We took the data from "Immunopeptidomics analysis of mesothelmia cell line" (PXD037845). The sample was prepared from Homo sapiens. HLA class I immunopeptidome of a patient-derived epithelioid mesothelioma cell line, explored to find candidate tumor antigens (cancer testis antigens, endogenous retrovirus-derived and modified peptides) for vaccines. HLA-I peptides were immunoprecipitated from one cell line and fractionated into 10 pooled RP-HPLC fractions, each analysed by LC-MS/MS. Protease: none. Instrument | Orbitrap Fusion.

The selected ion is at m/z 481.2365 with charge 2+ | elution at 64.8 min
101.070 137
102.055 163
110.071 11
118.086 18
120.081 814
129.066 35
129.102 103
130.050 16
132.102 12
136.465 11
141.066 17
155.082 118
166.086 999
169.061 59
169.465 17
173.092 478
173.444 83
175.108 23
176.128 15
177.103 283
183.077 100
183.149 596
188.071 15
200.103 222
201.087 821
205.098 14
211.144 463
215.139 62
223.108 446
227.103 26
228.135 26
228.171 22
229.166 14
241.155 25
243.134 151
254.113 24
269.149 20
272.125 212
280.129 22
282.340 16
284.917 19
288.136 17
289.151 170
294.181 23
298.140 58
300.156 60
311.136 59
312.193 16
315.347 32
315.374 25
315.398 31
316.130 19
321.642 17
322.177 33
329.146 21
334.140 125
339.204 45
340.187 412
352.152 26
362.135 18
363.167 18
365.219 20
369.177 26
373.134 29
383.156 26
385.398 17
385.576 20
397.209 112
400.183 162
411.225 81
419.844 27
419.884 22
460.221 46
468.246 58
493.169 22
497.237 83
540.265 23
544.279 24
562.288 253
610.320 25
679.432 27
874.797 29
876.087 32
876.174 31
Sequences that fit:
1) AEAQPLEGF | 99%
Chemical formula: C43H64N10O15
Source protein: Alpha-protein kinase 2 (ALPK2, Q86TB3)
Species: Homo sapiens
Order not fixed by the main ion series: A1-E2
Assigned peaks:
166.09: y1
223.11: y2
352.15: y3
562.29: y5
201.09: b2
272.13: b3
400.18: b4
497.24: b5
610.32: b6
205.10: y2-H2O
334.14: y3-H2O
544.28: y5-H2O
183.08: b2-H2O
254.11: b3-H2O
383.16: b4-NH3
173.09: a2
183.15: int. PL-CO
200.10: int. AQ
211.14: int. PL
215.14: int. LE-CO
243.13: int. LE
300.16: int. LEG
311.14: int. EAQ-H2O
322.18: int. PLE-H2O
329.15: int. EAQ
339.20: int. QPL
340.19: int. PLE
397.21: int. PLEG
468.25: int. QPLE
101.07: Q immonium
102.06: E immonium
120.08: F immonium